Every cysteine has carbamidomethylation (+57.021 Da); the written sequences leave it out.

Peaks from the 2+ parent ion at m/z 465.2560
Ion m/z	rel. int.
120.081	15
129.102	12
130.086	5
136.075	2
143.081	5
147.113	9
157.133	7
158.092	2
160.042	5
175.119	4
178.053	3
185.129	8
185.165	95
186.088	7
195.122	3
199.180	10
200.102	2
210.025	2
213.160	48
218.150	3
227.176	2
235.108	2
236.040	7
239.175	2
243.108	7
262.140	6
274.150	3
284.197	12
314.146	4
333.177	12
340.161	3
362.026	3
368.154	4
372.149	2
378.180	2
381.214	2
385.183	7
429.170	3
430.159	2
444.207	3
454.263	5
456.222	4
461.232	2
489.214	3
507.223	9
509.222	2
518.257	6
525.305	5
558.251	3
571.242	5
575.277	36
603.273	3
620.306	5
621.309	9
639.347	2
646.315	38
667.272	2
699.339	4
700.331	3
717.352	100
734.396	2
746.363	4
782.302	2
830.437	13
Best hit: VLANVET[+27.9949]R, moderate, 80%; alternatively another sequence or form, very weak, 20%
Measured neutral mass: 928.497 Da
Peak assignments:
175.12  y1
646.32  y5
717.35  y6
830.44  y7
213.16  b2
284.20  b3
158.09  y1-NH3
699.34  y6-H2O
700.33  y6-NH3
381.21  b4-NH3
185.17  a2
157.13  internal-LA-CO
185.13  internal-LA
186.09  internal-AN

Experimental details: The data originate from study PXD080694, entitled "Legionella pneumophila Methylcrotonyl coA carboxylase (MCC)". Species in the dataset: Legionella pneumophila subsp. pneumophila and Legionella pneumophila subsp. pneumophila str. Philadelphia 1. Sample conditions: strain: Philadelphia 1 (ATCC 33152); extract: StrepXT affinity purification, SDS-PAGE gel band. Proteins were subjected to digestion with trypsin. Measured on Orbitrap Exploris 240.